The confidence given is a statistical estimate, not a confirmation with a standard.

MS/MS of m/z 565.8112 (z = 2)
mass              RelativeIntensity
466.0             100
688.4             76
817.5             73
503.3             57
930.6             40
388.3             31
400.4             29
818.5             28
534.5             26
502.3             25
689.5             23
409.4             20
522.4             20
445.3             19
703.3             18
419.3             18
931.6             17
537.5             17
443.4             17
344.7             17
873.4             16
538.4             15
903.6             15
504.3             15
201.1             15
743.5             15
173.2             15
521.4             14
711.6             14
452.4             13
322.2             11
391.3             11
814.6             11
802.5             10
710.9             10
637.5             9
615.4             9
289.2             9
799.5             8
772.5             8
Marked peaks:
- 466.0: y7²⁺
- 688.4: y5
- 817.5: y6
- 503.3: y4
- 930.6: y7
- 388.3: y3
- 818.5: y6 iso1
- 689.5: y5 iso1
- 409.4: y6²⁺
- 522.4: y8²⁺
- 931.6: y7 iso1
- 443.4: b4
- 344.7: y5²⁺
- 504.3: y4 iso1
- 201.1: b2
- 743.5: b6
- 173.2: a2
- 289.2: y2
Match: SLIEK[Carbamidomethyl]DVNR
Match confidence: 0.70
Competing matches: none of these 0.30
Measured neutral mass: 1129.608 Da

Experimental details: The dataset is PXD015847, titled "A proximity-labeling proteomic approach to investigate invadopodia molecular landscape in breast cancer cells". In terms of species, the sample is from Homo sapiens. Conditions of this sample: strain: MDA-MB-231; material: cells; extract: avidin pulldown of biotinylated proteins. Protein cleavage by trypsin. Mass spectrometer used: LTQ Orbitrap Velos. Fragment masses are of low resolution, good to about 0.5 m/z.